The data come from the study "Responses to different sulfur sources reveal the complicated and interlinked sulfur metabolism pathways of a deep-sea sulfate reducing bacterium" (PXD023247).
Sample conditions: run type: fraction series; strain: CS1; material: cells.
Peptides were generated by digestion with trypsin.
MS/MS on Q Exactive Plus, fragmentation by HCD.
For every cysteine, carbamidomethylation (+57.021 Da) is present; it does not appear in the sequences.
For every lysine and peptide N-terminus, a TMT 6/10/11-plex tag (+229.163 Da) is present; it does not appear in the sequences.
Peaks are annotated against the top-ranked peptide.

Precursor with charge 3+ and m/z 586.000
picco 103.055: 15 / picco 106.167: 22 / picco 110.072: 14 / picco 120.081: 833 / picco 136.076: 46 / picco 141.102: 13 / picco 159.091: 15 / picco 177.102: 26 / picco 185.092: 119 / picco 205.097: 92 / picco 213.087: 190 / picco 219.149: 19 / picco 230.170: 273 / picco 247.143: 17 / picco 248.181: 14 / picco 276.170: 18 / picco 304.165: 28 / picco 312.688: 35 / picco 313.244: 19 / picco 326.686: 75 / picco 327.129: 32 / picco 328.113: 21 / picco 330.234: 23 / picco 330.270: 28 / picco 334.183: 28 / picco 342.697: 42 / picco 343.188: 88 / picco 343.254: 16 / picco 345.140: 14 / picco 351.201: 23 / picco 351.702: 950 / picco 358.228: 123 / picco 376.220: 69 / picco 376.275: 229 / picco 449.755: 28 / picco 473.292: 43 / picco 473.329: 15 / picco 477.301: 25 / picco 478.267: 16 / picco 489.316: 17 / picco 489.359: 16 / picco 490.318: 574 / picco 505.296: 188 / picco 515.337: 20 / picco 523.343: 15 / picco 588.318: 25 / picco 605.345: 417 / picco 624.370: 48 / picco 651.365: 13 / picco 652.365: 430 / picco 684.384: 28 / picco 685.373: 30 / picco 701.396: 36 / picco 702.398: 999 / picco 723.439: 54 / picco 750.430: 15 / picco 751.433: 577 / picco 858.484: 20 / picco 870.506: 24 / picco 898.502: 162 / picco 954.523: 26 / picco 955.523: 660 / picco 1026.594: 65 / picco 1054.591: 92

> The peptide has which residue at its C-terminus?
Lysine, written K.

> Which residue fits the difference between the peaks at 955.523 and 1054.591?
Between the peaks lies a gap of 99.068, matching valine (V), for which the residue mass is 99.068.

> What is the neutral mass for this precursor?
(m/z − 1.00728) × 3 = 1754.978 Da.

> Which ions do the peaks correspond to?
376.28: y1; 490.32: y2; 605.35: y3; 702.40: y4; 351.70: y4 2+; 858.48: y6; 358.23: b1; 505.30: b2; 652.37: b3; 751.43: b4; 898.50: b5; 955.52: b6; 1054.59: b7; 473.29: y2-NH3; 588.32: y3-NH3; 684.38: y4-H2O; 685.37: y4-NH3; 342.70: y4-H2O 2+; 343.19: y4-NH3 2+; 330.23: a1; 477.30: a2; 624.37: a3; 723.44: a4; 870.51: a5; 1026.59: a7; 177.10: int FG-CO; 185.09: int PD-CO; 205.10: int FG; 213.09: int PD; 219.15: int FV-CO; 247.14: int FV; 304.17: int VFG; 327.13: int PDN; 120.08: imm F; 230.17: tag ion

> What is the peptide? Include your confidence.
QFFVFGVPDNK [99%]

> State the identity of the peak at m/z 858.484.
m/z 858.484 is assigned as y6, that is, the last 6 residues (GVPDNK), charge 1+.

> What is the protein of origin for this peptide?
Isomerase (E8L03_14880, A0ABX6NIW5), residues 218 to 228 (not unique: other genes encoding it, 1).

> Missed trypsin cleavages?
None.